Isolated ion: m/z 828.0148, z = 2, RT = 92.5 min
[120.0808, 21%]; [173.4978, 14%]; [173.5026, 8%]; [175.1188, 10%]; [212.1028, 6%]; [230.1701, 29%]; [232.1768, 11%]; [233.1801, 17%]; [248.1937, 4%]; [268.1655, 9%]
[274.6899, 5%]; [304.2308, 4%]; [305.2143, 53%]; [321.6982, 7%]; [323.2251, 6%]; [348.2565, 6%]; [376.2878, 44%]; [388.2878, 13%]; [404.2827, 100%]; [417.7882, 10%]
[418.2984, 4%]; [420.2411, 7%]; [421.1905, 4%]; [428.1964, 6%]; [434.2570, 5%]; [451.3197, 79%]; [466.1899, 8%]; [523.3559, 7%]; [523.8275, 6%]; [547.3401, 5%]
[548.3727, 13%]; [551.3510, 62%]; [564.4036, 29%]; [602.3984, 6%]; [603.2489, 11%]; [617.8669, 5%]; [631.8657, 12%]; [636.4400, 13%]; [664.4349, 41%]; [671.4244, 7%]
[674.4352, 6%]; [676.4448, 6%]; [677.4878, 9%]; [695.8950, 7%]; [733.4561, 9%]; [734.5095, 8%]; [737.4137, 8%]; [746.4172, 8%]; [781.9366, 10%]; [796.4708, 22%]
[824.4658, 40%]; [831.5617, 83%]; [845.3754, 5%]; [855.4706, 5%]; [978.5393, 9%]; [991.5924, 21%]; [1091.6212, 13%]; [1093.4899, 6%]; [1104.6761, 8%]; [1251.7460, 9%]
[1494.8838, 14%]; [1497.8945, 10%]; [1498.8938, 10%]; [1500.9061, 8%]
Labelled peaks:
451.32 → y1
564.40 → y2
677.49 → y3
734.51 → y4
831.56 → y5
991.59 → y6
1104.68 → y7
1251.75 → y8
404.28 → b1
551.35 → b2
664.43 → b3
824.47 → b4
978.54 → b6
1091.62 → b7
617.87 → y8-NH3²⁺
376.29 → a1
523.36 → a2
636.44 → a3
796.47 → a4
268.17 → int PGL
421.19 → int FLC(cam)
428.20 → int LC(cam)PG
120.08 → immonium F
305.21 → cleaved tag
Candidate: (tmtpro)-VFLC(cam)PGLLK(tmtpro)
Confidence: 0.99
Elemental formula: C66[13C]14H133N13[15N]4O17S
Theoretical neutral mass: 1654.0137 Da
Precursor error: +0.8 ppm
Explained intensity: 67%
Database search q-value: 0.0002

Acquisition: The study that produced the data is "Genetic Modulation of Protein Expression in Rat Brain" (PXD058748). Species of origin: Rattus norvegicus. Sample conditions: material: whole brain. Digestion enzyme: trypsin. Instrument = Orbitrap Fusion; fragmentation = HCD.